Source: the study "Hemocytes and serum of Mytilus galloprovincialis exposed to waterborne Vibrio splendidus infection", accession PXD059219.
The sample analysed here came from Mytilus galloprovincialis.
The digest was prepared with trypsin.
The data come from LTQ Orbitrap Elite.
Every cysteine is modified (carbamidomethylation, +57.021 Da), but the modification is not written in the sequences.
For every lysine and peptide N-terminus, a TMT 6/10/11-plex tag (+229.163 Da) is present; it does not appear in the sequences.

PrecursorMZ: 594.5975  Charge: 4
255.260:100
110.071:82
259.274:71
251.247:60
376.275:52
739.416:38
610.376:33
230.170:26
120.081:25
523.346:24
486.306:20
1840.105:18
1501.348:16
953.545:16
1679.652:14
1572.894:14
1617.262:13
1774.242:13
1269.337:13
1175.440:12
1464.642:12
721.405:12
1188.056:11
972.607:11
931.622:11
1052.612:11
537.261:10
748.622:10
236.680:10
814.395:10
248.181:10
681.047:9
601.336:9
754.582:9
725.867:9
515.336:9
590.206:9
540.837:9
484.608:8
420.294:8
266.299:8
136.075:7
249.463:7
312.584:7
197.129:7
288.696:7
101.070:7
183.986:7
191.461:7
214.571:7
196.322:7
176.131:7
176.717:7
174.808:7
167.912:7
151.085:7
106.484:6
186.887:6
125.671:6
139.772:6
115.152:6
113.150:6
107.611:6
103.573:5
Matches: {"KQQQHVQSTLESFK": "good"}
PTMs: only the fixed ones | Cleavages seen: 6 of 13 | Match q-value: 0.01 | Protein's organism: Mytilus galloprovincialis | Neutral mass: 2374.361 Da
Annotated peaks: immonium Q = 101.070 | immonium H = 110.071 | immonium F = 120.081 | cleaved tag = 230.170 | y1 = 376.275 | b4^2 = 486.306 | y2 = 523.346 | y3 = 610.376 | y4-18 = 721.405 | y4 = 739.416 | y6 = 953.545